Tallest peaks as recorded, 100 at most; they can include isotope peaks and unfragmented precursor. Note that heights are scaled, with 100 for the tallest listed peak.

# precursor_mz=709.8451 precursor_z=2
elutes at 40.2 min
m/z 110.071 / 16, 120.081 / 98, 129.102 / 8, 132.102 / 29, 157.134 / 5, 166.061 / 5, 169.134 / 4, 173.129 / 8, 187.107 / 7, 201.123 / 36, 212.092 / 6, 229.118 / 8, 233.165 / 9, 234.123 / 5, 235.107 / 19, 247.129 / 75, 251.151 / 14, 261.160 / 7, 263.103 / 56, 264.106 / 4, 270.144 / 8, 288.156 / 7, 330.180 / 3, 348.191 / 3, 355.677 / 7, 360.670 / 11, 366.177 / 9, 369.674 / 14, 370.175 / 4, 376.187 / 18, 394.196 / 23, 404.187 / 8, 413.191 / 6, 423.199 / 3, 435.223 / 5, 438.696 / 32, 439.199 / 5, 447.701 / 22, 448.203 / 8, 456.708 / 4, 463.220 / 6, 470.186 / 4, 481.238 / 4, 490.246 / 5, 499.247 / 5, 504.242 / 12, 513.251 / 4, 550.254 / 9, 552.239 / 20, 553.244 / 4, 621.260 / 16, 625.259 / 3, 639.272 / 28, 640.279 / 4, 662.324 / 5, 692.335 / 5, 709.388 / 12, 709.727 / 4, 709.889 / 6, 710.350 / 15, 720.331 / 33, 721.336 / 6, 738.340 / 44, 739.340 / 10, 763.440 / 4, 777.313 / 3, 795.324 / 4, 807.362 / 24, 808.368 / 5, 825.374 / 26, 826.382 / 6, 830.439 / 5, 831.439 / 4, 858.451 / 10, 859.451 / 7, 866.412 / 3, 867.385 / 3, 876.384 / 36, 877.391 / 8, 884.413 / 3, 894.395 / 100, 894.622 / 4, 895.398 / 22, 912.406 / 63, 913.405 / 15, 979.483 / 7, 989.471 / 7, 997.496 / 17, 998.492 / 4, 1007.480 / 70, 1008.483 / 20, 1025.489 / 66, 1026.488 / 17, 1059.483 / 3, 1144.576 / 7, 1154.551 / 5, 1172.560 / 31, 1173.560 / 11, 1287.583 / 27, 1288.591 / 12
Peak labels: 110.071 Imm-H | 120.081 Imm-F | 132.102 y1 | 173.129 internal SL-CO | 187.107 internal SV | 201.123 internal SL | 229.118 y2-H2O | 233.165 internal LF-CO | 235.107 internal FD-CO | 247.129 y2 | 251.151 b2 | 261.160 internal LF | 263.103 internal FD | 264.106 internal FD M+1 | 270.144 internal SSL-H2O | 288.156 internal SSL | 330.180 internal SLF-H2O | 348.191 internal SLF | 360.670 b7-H2O^2 | 366.177 b3 | 369.674 b7^2 | 370.175 b7^2 M+1 | 376.187 y3-H2O | 394.196 y3 | 404.187 b8-H2O^2 | 413.191 b8^2 | 423.199 b4 | 435.223 internal SSLF | 447.701 b9-H2O^2 | 448.203 b9-H2O^2 M+1 | 456.708 b9^2 | 463.220 internal SLFD | 504.242 b10-H2O^2 | 513.251 b10^2 | 552.239 b5 | 553.244 b5 M+1 | 621.260 b6-H2O | 639.272 b6 | 640.279 b6 M+1 | 710.350 a7 | 720.331 b7-H2O | 721.336 b7-H2O M+1 | 738.340 b7 | 739.340 b7 M+1 | 807.362 b8-H2O | 808.368 b8-H2O M+1 | 825.374 b8 | 826.382 b8 M+1 | 884.413 a9 | 894.395 b9-H2O | 895.398 b9-H2O M+1 | 912.406 b9 | 913.405 b9 M+1 | 997.496 a10 | 998.492 a10 M+1 | 1007.480 b10-H2O | 1008.483 b10-H2O M+1 | 1025.489 b10 | 1026.488 b10 M+1 | 1154.551 b11-H2O | 1172.560 b11 | 1173.560 b11 M+1 | 1287.583 b12 | 1288.591 b12 M+1
Ranked matches:
  IHDGESVSSLFDI - near certain, 99%
PTMs: none; Elemental formula: C62H95N15O23; Theoretical neutral mass: 1417.6725 Da; Mass error: +2.2 ppm; Matched intensity: 84%; Bonds covered: 11 of 12; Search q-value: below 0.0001; Source protein: Ribose-phosphate pyrophosphokinase (prs, B2UL20); Location: 297-309; Measured neutral mass: 1417.676 Da

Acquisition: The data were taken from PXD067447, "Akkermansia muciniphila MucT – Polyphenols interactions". The sample analysed here came from Akkermansia muciniphila ATCC BAA-835. Experimental condition: strain: MucT (ATCC BAA-835); material: cells; medium: basal medium; treatment: vehicle control; time: 12 h. Proteins were cut into peptides with trypsin. Spectra were recorded on Orbitrap Exploris 480 using HCD fragmentation.